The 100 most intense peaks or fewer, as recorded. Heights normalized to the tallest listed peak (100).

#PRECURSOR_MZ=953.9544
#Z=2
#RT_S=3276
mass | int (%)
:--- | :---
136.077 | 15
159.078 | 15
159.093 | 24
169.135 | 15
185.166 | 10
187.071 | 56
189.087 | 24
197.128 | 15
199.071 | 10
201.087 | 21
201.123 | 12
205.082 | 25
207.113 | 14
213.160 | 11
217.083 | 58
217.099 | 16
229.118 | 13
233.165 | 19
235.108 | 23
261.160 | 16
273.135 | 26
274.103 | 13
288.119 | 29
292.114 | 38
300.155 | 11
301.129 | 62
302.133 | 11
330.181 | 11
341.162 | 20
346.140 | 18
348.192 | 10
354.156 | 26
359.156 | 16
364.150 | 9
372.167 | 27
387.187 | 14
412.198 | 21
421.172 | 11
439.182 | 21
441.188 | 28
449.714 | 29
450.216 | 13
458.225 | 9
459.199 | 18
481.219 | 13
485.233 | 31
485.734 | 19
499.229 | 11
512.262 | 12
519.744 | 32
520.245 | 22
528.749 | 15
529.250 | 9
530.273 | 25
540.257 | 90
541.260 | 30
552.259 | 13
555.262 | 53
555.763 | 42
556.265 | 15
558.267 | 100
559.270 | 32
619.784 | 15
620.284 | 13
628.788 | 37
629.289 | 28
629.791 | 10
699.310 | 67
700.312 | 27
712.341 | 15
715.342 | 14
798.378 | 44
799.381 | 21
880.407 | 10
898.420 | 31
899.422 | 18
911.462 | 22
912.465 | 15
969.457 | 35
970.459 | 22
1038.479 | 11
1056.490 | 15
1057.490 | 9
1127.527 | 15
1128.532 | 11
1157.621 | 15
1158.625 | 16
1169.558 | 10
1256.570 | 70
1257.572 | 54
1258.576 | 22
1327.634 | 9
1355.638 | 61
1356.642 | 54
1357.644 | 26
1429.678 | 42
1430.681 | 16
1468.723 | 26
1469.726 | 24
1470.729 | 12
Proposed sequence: HYASVPGWASAEVIFSEG (99%)
Modifications: none; Chemical formula: C88H123N21O27; Precursor error: +2.4 ppm; Explained intensity: 82%; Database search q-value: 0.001; From protein: Extracellular solute-binding protein family 1 (Cthe_1020, A3DE73); Location: 402-419; Organism: Acetivibrio thermocellus; Termini: one end was not made by the enzyme; Order not fixed by the main ion series: H1-Y2, P6-G7, E17-G18
Peak assignments:
ion	m/z
b5	558.27
b5-H2O	540.26
b12	1256.57
b2	301.13
b13	1355.64
SE internal	217.08
y2-H2O	187.07
b13 iso1	1356.64
b12 iso1	1257.57
b11-H2O^2	555.26
b11-H2O^2 iso1	555.76
y3	292.11
b12^2	628.79
b9	969.46
b10-H2O^2	519.74
b5 iso1	559.27
b8	898.42
b9^2	485.23
b5-H2O iso1	541.26
SAE internal	288.12
b12^2 iso1	629.29
b4-H2O	441.19
b3	372.17
b14	1468.72
b3-H2O	354.16
b13 iso2	1357.64
a2	273.14
y2	205.08
a5	530.27
b14 iso1	1469.73
SE-CO internal	189.09
imm. W	159.09
YA internal	235.11
b9 iso1	970.46
b10-H2O^2 iso1	520.25
b12 iso2	1258.58
AE internal	201.09
y4	439.18
PGWA internal	412.20
PGW internal	341.16
b9^2 iso1	485.73
IF-CO internal	233.17
FSE-H2O internal	346.14
b4	459.20
b8 iso1	899.42
IF internal	261.16
ASAE internal	359.16
b7	712.34
imm. Y	136.08
VP-CO internal	169.14
b11-H2O^2 iso2	556.27
VP internal	197.13
AS internal	159.08
b10^2	528.75
b10	1056.49
b11	1127.53
b12-H2O^2	619.78
YA-CO internal	207.11
SAEV internal	387.19
EV internal	229.12
y3-H2O	274.10
b12-H2O^2 iso1	620.28
b14 iso2	1470.73
EV-CO internal	201.12
b11 iso1	1128.53
PGWAS internal	499.23
VI internal	213.16
y4-H2O	421.17
AEV internal	300.16
b2 iso1	302.13
b10-H2O	1038.48
IFS-H2O internal	330.18
b8-H2O	880.41
SE-H2O internal	199.07
b12^2 iso2	629.79
VI-CO internal	185.17
IFS internal	348.19
b10 iso1	1057.49
b10^2 iso1	529.25
FSE internal	364.15

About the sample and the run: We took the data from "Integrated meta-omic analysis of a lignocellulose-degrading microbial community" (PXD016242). Conditions of this sample: organism: SEM1b microbial consortium (Ruminiclostridium thermocellum, Coprothermobacter proteolyticus, Methanothermobacter thermautotrophicus and others); material: cells from culture; medium: spruce cellulose medium; time: 23 h. The protein sample was treated with trypsin for digestion. Precursors were fragmented using HCD; instrument: Q Exactive.